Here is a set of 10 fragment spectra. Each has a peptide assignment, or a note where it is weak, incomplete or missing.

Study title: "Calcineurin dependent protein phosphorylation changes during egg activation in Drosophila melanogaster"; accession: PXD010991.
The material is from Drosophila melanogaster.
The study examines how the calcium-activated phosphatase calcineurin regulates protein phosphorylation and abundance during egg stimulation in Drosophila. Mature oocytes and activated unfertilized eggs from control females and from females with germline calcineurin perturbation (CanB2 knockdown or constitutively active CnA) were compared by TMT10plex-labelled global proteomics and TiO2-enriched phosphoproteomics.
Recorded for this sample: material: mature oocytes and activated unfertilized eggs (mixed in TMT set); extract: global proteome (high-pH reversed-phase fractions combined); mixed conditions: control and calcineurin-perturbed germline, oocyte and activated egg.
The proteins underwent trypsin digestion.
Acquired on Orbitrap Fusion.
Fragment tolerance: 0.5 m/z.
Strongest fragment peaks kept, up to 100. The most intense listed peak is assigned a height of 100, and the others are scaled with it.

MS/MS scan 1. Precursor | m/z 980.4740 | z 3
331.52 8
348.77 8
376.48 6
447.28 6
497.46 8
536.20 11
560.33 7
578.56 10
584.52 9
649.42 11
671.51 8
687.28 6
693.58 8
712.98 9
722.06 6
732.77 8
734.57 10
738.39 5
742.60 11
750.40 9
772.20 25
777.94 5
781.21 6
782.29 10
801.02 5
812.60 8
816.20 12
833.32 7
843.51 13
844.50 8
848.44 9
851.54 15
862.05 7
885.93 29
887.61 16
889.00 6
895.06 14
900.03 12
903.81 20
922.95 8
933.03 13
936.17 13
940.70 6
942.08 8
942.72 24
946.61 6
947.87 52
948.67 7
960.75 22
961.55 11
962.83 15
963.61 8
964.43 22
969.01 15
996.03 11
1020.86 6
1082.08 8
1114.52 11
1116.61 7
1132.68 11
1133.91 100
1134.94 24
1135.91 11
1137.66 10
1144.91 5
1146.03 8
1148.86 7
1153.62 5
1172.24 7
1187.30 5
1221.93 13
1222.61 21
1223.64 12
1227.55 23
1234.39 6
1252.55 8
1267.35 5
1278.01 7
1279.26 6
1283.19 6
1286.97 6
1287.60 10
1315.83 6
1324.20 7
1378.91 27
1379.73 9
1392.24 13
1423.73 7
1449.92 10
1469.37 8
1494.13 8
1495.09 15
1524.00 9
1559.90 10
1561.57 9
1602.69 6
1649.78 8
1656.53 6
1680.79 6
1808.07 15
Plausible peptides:
- (tmt)-AANNAAGHGSNATDS(ph)SAPNATTATTK(tmt)	speculative
- (tmt)-AANNAAGHGSNATDSS(ph)APNATTATTK(tmt)	speculative
- (tmt)-AANNAAGHGSNAT(ph)DSSAPNATTATTK(tmt)	speculative
- (tmt)-AANNAAGHGS(ph)NATDSSAPNATTATTK(tmt)	speculative
Same sequence; the site is what is uncertain.
Protein: Trailer hitch, isoform H (tral, M9PF20)
Species: Drosophila melanogaster
Identified fragments under the best match: b(9) 2+ = 497.46, y(3)-H2O = 560.33, y(3) = 578.56, y(4) = 649.42, b(5) = 671.51, y(13)-H3PO4 2+ = 738.39, b(6) = 742.60, y(5) = 750.40, y(6) = 851.54, b(17)-H2O 2+ = 895.06, b(17) 2+ or b(18)-H3PO4 2+ = 903.81, parent-H3PO4 3+ = 947.87, b(19)-H3PO4 2+ = 960.75, b(20)-H3PO4 2+ = 996.03, y(9)-NH3 = 1116.61, b(23)-H3PO4 2+ = 1132.68, y(9) = 1133.91, y(9) isotope = 1134.94, b(22) 2+ = 1146.03, y(23) 2+ = 1227.55

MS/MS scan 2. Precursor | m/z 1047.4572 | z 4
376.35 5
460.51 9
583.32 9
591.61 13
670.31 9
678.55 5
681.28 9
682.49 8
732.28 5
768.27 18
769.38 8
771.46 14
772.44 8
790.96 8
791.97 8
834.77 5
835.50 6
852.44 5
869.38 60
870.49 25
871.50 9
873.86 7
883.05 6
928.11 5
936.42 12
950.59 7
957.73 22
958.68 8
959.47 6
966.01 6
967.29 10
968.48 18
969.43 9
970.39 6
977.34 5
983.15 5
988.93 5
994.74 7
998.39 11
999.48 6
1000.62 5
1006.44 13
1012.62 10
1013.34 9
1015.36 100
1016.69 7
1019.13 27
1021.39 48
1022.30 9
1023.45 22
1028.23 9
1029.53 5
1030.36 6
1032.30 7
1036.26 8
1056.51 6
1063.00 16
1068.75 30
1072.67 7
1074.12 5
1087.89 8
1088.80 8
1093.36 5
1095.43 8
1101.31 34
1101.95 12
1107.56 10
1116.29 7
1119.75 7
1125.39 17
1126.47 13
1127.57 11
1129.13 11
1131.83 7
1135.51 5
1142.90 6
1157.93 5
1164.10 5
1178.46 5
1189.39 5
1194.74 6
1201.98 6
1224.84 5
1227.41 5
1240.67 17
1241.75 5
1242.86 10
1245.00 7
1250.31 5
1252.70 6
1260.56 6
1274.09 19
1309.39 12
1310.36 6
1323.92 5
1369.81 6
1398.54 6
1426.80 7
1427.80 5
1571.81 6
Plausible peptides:
- (tmt)-DDHK(tmt)LDTS(ph)LDHVDEDVEDGSGENASVTSGNAS(ph)PR	tentative
- (tmt)-DDHK(tmt)LDT(ph)SLDHVDEDVEDGSGENASVTSGNAS(ph)PR	speculative
- (tmt)-DDHK(tmt)LDTSLDHVDEDVEDGS(ph)GENASVTSGNAS(ph)PR	speculative
Same sequence; the site is what is uncertain.
Protein: HECT-type E3 ubiquitin transferase (HUWE1, X2JF73)
Species: Drosophila melanogaster
Identified fragments under the best match: y(6)-H3PO4 = 583.32, y(7)-H3PO4 = 670.31, y(6) = 681.28, y(7) = 768.27, y(7) isotope = 769.38, y(8)-H3PO4 = 771.46, y(8)-H3PO4 isotope = 772.44, b(10)-H3PO4 2+ = 790.96, y(8) = 869.38, y(9) = 968.48, y(9) isotope = 969.43, y(20) 2+ or b(13) 2+ = 1015.36, b(23) 3+ = 1021.39, y(11) = 1126.47, y(11) isotope = 1127.57, y(12) = 1240.67, y(12) isotope = 1241.75, b(18) 2+ = 1309.39

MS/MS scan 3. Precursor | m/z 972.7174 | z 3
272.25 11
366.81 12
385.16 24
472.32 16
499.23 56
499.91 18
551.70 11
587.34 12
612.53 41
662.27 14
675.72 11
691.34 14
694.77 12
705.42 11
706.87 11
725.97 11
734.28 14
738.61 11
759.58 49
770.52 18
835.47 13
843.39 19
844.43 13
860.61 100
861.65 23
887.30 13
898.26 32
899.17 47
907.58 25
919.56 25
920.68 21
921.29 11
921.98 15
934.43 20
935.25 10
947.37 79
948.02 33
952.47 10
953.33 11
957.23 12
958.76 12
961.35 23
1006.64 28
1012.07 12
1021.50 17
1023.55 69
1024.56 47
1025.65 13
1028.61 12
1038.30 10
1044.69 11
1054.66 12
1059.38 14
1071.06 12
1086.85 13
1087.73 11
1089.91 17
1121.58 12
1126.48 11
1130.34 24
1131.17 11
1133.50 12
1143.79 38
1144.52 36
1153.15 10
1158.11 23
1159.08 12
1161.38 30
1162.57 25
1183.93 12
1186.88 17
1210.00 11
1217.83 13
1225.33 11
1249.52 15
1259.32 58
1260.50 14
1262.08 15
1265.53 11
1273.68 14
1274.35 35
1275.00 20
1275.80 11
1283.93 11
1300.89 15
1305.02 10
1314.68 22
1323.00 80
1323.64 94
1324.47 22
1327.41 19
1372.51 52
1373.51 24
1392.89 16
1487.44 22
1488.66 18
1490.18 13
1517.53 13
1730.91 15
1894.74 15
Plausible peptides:
- (ac)-AS(ph)DHDES(ph)DAELDENYYTFLNLPR	firm
Precursor error: +3.1 ppm
Protein: LD27406p (Dmel\CG8531, Q7K0W1)
Species: Drosophila melanogaster
Order not fixed by the main ion series: A1-D8, P22-R23
Identified fragments: y(2) = 272.25, y(3) = 385.16, y(4) = 499.23, y(5) = 612.53, y(6) = 759.58, y(7) = 860.61, y(7) isotope = 861.65, b(15)-H3PO4 2+ = 898.26, b(15) 2+ = 947.37, b(8)-H3PO4 = 961.35, y(8)-NH3 = 1006.64, y(17)-H3PO4 2+ = 1021.50, y(8) = 1023.55, y(8) isotope = 1024.56, b(8) = 1059.38, b(9) = 1130.34, b(9) isotope = 1131.17, y(19)-H3PO4 2+ or b(18)-H2O 2+ = 1143.79, b(18) 2+ = 1153.15, b(10)-H3PO4 = 1161.38, b(10)-H3PO4 isotope = 1162.57, y(9) = 1186.88, b(20)-H3PO4 2+ = 1217.83, b(10) = 1259.32, b(10) isotope = 1260.50, b(21)-H3PO4 2+ = 1274.35, y(10) = 1300.89, b(21) 2+ = 1323.00, b(11) = 1372.51, b(11) isotope = 1373.51, b(12) = 1487.44

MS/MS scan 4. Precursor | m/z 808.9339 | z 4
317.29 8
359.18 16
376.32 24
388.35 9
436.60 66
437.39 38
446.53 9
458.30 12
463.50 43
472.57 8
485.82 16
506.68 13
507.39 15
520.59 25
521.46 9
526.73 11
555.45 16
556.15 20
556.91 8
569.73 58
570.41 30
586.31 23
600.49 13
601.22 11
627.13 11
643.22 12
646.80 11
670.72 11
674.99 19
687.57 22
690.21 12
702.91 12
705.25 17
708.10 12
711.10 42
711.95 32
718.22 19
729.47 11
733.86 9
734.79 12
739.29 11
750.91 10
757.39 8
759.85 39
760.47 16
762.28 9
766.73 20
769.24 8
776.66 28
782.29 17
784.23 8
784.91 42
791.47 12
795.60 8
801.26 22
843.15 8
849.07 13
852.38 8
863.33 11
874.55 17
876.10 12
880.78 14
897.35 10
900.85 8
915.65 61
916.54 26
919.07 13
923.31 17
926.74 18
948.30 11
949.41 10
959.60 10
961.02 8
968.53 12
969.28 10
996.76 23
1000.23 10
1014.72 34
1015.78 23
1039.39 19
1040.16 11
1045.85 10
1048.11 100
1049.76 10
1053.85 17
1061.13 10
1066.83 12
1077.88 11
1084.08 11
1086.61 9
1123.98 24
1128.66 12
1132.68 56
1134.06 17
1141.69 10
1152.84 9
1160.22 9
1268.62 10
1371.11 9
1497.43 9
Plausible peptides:
- (tmt)-ESK(tmt)S(ph)PAPLTSAAQNNALVNNSHSK(tmt)	good
- (tmt)-ES(ph)K(tmt)SPAPLTSAAQNNALVNNSHSK(tmt)	speculative
Same sequence; the site is what is uncertain.
Precursor error: +6.4 ppm
Order not fixed by the main ion series: E1-A6, P7-L8, T9-S10, A11-A16
Identified fragments under the best match: y(1) = 376.32, y(2) = 463.50, b(7)-H3PO4 2+ or b(6) 2+ = 569.73, y(3) = 600.49, b(8) 2+ = 674.99, y(4) = 687.57, parent-H3PO4 4+ = 784.91, b(11)-H2O 2+ = 795.60, y(14) 2+ = 849.07, y(6) = 915.65, y(6) isotope = 916.54, b(15)-H3PO4 2+ = 969.28, y(7) = 1014.72, y(7) isotope = 1015.78, y(18) 2+ = 1048.11, b(16) 2+ = 1053.85, b(21)-H3PO4 2+ = 1268.62

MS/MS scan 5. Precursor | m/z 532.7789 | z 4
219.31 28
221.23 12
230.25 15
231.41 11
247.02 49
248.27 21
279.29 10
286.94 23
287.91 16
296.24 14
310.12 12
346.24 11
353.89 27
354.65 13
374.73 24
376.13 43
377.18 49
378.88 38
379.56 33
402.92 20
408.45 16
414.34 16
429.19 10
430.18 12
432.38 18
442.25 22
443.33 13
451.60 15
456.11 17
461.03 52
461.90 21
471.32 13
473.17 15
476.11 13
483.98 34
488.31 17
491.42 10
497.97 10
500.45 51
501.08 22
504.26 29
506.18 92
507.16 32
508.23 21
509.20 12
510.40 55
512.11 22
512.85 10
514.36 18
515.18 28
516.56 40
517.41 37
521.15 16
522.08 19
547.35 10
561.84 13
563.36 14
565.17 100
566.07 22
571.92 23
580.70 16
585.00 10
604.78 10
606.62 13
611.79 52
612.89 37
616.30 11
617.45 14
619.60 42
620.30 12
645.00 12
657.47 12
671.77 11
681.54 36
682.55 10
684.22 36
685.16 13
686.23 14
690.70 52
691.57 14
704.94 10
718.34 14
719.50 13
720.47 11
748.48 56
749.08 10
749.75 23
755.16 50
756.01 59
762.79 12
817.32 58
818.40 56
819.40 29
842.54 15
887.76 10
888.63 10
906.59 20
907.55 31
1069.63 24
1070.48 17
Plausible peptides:
- (tmt)-M(ox)EIESAYHK(tmt)GEGFR	good
Precursor error: +1.9 ppm
Protein: 26S proteasome regulatory subunit 8 (Rpt6, O18413)
Species: Drosophila melanogaster
Order not fixed by the main ion series: S5-A6, H8-K9, G10-R14
Identified fragments: b(1) = 377.18, y(10) 3+ = 461.03, b(2) = 506.18, b(2) isotope = 507.16, y(5) = 565.17, y(5) isotope = 566.07, y(8) 2+ = 611.79, y(10) 2+ = 690.70, b(4) = 748.48, y(11) 2+ = 755.16, b(7) = 1069.63, b(7) isotope = 1070.48

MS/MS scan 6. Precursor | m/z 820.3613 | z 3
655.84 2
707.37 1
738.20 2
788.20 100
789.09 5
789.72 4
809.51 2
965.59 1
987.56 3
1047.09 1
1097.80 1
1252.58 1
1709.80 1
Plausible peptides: unknown

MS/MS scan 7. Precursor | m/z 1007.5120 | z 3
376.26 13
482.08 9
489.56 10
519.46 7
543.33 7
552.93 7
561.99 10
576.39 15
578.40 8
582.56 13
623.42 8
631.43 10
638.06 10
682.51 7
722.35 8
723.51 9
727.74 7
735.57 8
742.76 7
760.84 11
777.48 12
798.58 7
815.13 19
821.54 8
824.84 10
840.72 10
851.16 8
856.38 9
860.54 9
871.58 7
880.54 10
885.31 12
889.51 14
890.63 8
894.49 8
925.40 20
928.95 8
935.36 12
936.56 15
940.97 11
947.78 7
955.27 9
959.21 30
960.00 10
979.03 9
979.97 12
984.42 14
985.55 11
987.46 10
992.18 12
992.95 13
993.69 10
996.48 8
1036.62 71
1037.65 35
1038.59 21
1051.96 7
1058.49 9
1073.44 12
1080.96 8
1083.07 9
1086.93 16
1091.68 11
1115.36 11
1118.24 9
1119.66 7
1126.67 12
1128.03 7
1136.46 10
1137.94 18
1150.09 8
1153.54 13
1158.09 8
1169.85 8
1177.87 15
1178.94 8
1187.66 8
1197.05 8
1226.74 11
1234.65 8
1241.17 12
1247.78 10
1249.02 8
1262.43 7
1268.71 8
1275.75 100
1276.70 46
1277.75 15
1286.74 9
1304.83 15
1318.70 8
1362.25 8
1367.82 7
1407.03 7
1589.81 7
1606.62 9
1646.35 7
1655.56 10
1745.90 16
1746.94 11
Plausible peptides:
- (tmt)-LANVDFFPNGPSTGVPGADNVVEATM(ox)R	good
Precursor error: +7.6 ppm
Order not fixed by the main ion series: L1-F6, P8-N9, G10-T13, G14-V15, P16-D19, E23-R27
Identified fragments: y(5) = 623.42, y(6) = 722.35, b(14)-H2O 2+ = 815.13, y(7) = 821.54, b(6)-H2O = 871.58, b(6) = 889.51, b(6) isotope = 890.63, y(8) = 935.36, y(20) 2+ = 992.95, b(7) = 1036.62, b(7) isotope = 1037.65, b(20)-H2O 2+ = 1091.68, b(21) 2+ = 1150.09, b(9) = 1247.78, y(12) = 1275.75, y(12) isotope = 1276.70, b(10)-H2O = 1286.74, b(13) = 1589.81, b(15) = 1745.90, b(15) isotope = 1746.94

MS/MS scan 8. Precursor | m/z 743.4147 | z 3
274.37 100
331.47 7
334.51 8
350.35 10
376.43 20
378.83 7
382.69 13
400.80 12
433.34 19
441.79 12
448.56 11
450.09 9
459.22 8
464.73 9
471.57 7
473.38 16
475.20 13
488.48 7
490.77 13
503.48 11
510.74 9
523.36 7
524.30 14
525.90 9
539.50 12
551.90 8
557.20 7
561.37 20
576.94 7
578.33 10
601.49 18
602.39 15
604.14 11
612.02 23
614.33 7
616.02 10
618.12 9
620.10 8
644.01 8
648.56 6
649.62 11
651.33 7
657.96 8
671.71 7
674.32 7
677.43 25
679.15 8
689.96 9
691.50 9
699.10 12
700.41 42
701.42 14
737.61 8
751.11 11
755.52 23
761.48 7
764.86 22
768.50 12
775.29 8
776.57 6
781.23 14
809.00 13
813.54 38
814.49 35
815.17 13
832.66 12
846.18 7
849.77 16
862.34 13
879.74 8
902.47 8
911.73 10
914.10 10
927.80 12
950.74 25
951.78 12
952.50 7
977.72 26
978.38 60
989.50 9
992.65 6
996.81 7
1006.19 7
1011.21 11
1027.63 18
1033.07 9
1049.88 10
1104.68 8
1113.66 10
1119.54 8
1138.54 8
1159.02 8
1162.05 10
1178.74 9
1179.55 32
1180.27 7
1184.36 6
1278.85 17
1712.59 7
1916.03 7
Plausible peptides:
- (tmt)-GYQVATGGTDVHLVLVDVR	firm
Precursor error: +2.6 ppm
Order not fixed by the main ion series: G1-Q3, A5-T6, G8-D10, V16-D17
Identified fragments: y(2) = 274.37, y(12) 3+ = 441.79, y(4) = 488.48, b(3)-NH3 = 561.37, b(3) = 578.33, y(5) = 601.49, b(4) = 677.43, y(6) = 700.41, y(6) isotope = 701.42, parent-H2O 3+ = 737.61, b(13) 2+ = 764.86, y(15) 2+ = 776.57, y(7) = 813.54, b(6) = 849.77, b(15)-H2O 2+ = 862.34, b(16)-H2O 2+ = 911.73, y(8) = 950.74, y(8) isotope = 951.78, b(17) 2+ = 978.38, b(18) 2+ = 1027.63, y(9) = 1049.88, b(10) = 1179.55, b(11) = 1278.85

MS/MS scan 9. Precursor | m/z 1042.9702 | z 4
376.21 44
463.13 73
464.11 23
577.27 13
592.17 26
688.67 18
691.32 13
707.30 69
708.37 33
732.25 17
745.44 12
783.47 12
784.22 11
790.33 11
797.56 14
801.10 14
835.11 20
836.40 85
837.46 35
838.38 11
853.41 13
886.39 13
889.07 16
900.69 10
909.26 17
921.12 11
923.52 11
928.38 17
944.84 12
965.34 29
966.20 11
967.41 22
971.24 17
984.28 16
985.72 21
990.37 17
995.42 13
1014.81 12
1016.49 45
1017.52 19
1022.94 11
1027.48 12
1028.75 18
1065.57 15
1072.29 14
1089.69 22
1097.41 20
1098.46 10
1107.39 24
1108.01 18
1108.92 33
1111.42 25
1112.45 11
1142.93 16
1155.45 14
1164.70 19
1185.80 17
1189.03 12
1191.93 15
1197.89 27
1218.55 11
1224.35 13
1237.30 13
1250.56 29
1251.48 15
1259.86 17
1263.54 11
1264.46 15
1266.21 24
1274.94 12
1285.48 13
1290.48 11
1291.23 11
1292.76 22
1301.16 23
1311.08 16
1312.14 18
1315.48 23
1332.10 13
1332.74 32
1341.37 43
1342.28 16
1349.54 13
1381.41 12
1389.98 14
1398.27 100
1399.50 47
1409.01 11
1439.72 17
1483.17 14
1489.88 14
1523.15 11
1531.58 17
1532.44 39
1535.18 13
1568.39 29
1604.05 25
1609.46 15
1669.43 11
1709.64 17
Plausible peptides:
- (tmt)-TTGETS(ph)PQAEK(tmt)EDS(ph)ANEQSADPAVAAEEDESK(tmt)	speculative
- (tmt)-TTGETS(ph)PQAEK(tmt)EDSANEQS(ph)ADPAVAAEEDESK(tmt)	speculative
- (tmt)-T(ph)TGETS(ph)PQAEK(tmt)EDSANEQSADPAVAAEEDESK(tmt)	speculative
- (tmt)-TTGET(ph)SPQAEK(tmt)EDS(ph)ANEQSADPAVAAEEDESK(tmt)	speculative
Same sequence; the site is what is uncertain.
Identified fragments under the best match: y(1) = 376.21, y(2) = 463.13, y(2) isotope = 464.11, y(3) = 592.17, a(5) = 691.32, y(4) = 707.30, y(4) isotope = 708.37, y(12) 2+ = 745.44, y(5) = 836.40, y(5) isotope = 837.46, y(6) = 965.34, y(6) isotope = 966.20, y(8) = 1107.39, b(8) = 1111.42, b(8) isotope = 1112.45, b(17) 2+ = 1197.89, b(21) 2+ = 1398.27, b(24) 2+ = 1531.58

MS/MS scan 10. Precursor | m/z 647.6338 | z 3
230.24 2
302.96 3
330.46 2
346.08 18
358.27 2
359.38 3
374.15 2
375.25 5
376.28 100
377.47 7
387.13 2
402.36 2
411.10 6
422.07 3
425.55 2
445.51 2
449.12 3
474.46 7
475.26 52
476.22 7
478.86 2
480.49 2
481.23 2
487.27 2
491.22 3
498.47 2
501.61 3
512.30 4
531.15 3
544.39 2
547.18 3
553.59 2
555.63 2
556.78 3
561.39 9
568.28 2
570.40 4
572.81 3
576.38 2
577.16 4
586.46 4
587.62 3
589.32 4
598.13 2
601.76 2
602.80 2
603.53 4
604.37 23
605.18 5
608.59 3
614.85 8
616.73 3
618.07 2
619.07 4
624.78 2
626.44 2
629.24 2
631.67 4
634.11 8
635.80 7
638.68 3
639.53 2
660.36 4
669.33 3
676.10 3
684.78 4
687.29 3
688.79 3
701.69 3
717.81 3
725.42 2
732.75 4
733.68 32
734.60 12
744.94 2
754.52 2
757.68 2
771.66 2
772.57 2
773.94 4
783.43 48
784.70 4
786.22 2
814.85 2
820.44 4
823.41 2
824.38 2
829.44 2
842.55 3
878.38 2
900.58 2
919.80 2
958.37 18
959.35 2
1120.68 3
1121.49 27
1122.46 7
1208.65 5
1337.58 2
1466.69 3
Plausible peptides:
- (tmt)-T(ph)SSEEDYSEEVK(tmt)	tentative
- (tmt)-TS(ph)SEEDYSEEVK(tmt)	speculative
- (tmt)-TSS(ph)EEDYSEEVK(tmt)	speculative
Same sequence; the site is what is uncertain.
Protein: Vitellogenin-1 (Yp1, P02843)
Species: Drosophila melanogaster
Identified fragments under the best match: y(1) = 376.28, y(1) isotope = 377.47, b(1) = 411.10, y(2) = 475.26, y(2) isotope = 476.22, b(3)-H3PO4 = 487.27, b(7)-H3PO4 2+ = 512.30, b(7) 2+ = 561.39, y(3) = 604.37, y(3) isotope = 605.18, b(10) 2+ or y(4) = 733.68, b(11) 2+ = 783.43, y(5) = 820.44, b(6) = 958.37, b(6) isotope = 959.35, b(7) = 1121.49, b(7) isotope = 1122.46, b(9) = 1337.58, b(10) = 1466.69